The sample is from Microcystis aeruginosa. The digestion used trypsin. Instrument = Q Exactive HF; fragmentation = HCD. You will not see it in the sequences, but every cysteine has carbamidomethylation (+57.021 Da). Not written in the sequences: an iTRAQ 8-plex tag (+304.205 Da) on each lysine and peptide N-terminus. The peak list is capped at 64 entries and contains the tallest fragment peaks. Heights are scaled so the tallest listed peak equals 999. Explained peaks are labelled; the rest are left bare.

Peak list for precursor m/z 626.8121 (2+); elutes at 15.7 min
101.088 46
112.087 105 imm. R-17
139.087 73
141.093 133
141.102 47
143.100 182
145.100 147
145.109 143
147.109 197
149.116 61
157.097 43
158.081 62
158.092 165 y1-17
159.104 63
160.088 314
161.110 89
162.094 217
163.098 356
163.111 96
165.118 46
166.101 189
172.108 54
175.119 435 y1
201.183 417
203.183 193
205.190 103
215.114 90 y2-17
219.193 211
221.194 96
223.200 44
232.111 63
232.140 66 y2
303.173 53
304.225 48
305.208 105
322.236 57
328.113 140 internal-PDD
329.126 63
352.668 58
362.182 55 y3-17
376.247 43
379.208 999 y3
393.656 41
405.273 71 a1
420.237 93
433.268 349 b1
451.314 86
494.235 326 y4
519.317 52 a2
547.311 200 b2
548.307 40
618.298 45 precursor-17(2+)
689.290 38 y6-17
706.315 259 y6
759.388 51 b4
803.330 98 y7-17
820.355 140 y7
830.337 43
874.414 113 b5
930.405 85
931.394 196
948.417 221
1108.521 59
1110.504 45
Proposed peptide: QNPDDFGR, confident, 99%
Modifications: only the fixed ones
Mass error: -4.3 ppm
Intensity explained: 43%
Measured neutral mass: 1251.610 Da